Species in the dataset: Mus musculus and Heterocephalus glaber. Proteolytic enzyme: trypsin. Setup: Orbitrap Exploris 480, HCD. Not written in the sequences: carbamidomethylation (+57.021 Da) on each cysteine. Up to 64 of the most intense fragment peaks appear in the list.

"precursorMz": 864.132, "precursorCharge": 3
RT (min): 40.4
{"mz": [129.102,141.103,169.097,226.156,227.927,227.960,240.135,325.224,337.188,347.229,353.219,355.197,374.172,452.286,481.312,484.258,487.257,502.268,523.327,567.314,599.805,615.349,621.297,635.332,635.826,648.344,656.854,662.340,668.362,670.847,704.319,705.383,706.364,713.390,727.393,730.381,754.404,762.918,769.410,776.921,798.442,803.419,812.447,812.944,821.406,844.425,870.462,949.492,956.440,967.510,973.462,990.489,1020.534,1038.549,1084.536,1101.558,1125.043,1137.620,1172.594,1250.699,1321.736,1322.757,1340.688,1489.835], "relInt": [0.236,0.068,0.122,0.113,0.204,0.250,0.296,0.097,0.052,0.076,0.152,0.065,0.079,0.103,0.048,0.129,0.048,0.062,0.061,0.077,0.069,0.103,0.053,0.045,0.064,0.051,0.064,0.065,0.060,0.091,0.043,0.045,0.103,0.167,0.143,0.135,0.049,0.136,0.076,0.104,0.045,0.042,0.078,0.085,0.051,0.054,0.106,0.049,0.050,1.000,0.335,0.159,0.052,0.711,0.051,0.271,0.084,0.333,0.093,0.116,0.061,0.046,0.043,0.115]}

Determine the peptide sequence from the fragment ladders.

The precursor is at m/z 864.132, its charge is 3+, and its neutral mass is 2589.374 Da.

Stepping through the y ions from the C-terminus, beginning from water plus a proton (19.018):
y ion 347.229: +328.211 = an open gap
y ion 567.314: +220.085 = a mass that would fit G + Y
y ion 668.362: +101.048 = T
y ion 769.410: +101.048 = T
y ion 870.462: +101.052 = T
y ion 967.510: +97.048 = P
y ion 1038.549: +71.039 = A
y ion 1137.620: +99.071 = V
y ion 1250.699: +113.079 = L/I
y ion 1321.736: +71.037 = A
y ion 1489.835: +168.099 = a mass that would fit A + P
Going from the last y ion to the whole peptide (MH+): 1100.55 = an open gap

b ladder (N-terminus first), start = proton (1.007):
b2 226.156: +225.149 = a mass that would fit K + P
b3 355.197: +129.041 = E
b4 502.268: +147.071 = F
b5 615.349: +113.081 = L/I
b6 730.381: +115.032 = D
b7 844.425: +114.044 = N
b8 973.462: +129.037 = E
b9 1101.558: +128.096 = K
b ion 1340.688: +239.130 = an open gap

The steps fix <225.149>EFLDNEK<168.099>ALVAPTTT<220.085><328.211>, where a mass stands for residues that they leave open. Mass does not tell L from I, so L stands for either.

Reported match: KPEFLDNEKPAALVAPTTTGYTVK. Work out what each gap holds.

Gap 225.149 -> KP (225.148)
Gap 168.099 -> PA (168.090)
Gap 220.085 -> GY (220.085)
Gap 328.211 -> TVK (328.211)
Calculated mass 2589.369 Da; observed 2589.374 Da.

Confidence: almost certain, 99%
Peak assignments: y1-H2O at 129.102, b3-H2O^2 at 169.097, b2 at 226.156, internal PAA at 240.135, b3-H2O at 337.188, y3 at 347.229, internal PAAL at 353.219, b3 at 355.197, internal PEF at 374.172, internal PAALV at 452.286, y9^2 at 484.258, internal PEFL at 487.257, b4 at 502.268, internal PAALVA at 523.327, y5 at 567.314, b10^2 at 599.805, b5 at 615.349, b11^2 at 635.332, b12-NH3^2 at 662.340, y6 at 668.362, b12^2 at 670.847, b13^2 at 727.393, b6 at 730.381, y7 at 769.410, b14^2 at 776.921, b15^2 at 812.447, b15^2 M+1 at 812.944, b7 at 844.425, y8 at 870.462, y9-H2O at 949.492, b8-NH3 at 956.440, y9 at 967.510, b8 at 973.462, y10-H2O at 1020.534, y10 at 1038.549, b9-NH3 at 1084.536, b9 at 1101.558, y11 at 1137.620, y12 at 1250.699, y13 at 1321.736, b12 at 1340.688, y15 at 1489.835